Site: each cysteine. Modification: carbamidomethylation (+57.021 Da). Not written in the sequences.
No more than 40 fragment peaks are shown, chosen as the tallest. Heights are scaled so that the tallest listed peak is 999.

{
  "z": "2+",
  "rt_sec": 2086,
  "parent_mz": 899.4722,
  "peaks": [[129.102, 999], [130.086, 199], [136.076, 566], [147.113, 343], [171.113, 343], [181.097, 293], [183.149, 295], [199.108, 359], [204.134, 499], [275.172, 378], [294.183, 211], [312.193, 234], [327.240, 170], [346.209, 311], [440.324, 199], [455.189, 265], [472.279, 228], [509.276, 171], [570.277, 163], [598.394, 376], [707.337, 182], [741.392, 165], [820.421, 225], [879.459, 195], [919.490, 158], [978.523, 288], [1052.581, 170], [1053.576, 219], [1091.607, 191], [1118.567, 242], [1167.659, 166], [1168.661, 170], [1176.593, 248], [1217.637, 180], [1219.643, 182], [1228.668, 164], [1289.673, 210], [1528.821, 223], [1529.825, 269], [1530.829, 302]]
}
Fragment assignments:
  147.11 y1+ +K
  204.13 y2+ +G
  275.17 y3+ +A
  346.21 y4+ +A
  509.28 y5+ +Y
  879.46 y9+
  978.52 y10+ +V
  1091.61 y11+ +L
  1228.67 y12+ +H
  199.11 b2+ +TP
  312.19 b3+ +L
  570.28 b5+ +EE
  707.34 b6+ +H
  820.42 b7+ +L
  919.49 b8+ +V
  1176.59 b11+ +EGA
  1289.67 b12+ +L
  129.10 y1-H2O+
  130.09 y1-NH3+
  181.10 b2-H2O+
  294.18 b3-H2O+
  171.11 a2+
  136.08 Imm-Y
Proposed sequence: TPLEEHLVEGALYAAGK
How sure: near certain
Other possibilities: n/a
Modified residues: none | Mass error: -0.6 ppm | Intensity explained: 64% | Backbone bonds with an ion: 12 of 16 | Precursor neutral mass: 1796.930 Da

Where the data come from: Protease for the digest: trypsin. Acquisition: HCD on Q Exactive HF.